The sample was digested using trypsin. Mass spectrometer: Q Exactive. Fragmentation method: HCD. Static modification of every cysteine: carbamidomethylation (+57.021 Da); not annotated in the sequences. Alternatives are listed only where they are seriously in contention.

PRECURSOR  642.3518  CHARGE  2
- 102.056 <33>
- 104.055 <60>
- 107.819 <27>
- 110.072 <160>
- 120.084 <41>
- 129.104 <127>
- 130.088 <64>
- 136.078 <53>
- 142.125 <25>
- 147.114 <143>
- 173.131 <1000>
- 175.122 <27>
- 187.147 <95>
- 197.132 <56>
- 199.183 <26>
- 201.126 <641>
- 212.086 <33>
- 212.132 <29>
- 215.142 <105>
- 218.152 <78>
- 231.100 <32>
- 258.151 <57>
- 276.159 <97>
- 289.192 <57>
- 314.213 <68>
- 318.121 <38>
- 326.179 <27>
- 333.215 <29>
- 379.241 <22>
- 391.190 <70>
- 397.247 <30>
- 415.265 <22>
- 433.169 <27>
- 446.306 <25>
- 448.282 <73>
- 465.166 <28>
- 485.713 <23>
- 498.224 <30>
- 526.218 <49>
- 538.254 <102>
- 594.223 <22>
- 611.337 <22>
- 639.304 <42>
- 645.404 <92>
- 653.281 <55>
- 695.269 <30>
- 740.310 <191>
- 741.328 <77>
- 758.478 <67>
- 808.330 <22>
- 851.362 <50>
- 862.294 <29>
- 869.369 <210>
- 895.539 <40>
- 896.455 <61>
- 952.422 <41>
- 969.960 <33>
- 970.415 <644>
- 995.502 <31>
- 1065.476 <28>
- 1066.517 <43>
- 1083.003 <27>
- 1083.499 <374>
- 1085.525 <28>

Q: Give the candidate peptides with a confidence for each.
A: ADMAHISGLVAAK, 0.99

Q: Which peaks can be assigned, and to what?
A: immonium M at 104.055; immonium H at 110.072; y1-H2O+ at 129.104; y1-NH3+ at 130.088; y1+ at 147.114; y2-NH3+ at 201.126; y2+ at 218.152; y3+ at 289.192; b3+ at 318.121; y9++ at 448.282; b5+ at 526.218; b6+ at 639.304; y7+ at 645.404; y8+ at 758.478; y9+ at 895.539; b9+ at 896.455; b10+ at 995.502; b11+ at 1066.517

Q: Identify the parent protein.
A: Serine hydroxymethyltransferase, mitochondrial (SHMT2, P34897), residues 250 to 262.

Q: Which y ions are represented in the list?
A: y1, y2, y3, y7, y8 and y9.

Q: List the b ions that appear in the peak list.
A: b3, b5, b6, b9, b10 and b11.

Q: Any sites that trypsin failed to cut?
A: Zero.